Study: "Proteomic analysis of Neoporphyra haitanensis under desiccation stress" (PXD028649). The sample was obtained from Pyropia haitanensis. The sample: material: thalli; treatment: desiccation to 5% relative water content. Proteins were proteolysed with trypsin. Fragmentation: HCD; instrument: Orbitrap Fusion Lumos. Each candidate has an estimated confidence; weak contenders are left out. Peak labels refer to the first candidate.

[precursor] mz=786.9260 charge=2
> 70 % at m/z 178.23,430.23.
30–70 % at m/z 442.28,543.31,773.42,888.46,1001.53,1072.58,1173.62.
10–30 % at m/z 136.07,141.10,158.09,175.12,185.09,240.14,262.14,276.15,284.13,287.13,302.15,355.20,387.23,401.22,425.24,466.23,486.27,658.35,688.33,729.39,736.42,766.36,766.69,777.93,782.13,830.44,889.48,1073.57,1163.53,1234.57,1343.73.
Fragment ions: y1-NH3 = 158.09 | y1 = 175.12 | b3 = 287.13 | y7^2 = 387.23 | y4 = 442.28 | y7 = 773.42 | prec-H2O^2 = 777.93 | y8 = 888.46 | y9 = 1001.53 | y10 = 1072.58 | y11 = 1173.62 | y13 = 1343.73
Suggested sequence: QTGITAIDSMIPIGR
How sure: firm, 99%
Mods: none | Molecular formula: C67H117N19O22S | Precursor error: +2.1 ppm | Measured neutral mass: 1571.837 Da | Stretches of unproven order: Q1-T2, S9-I11, P12-G14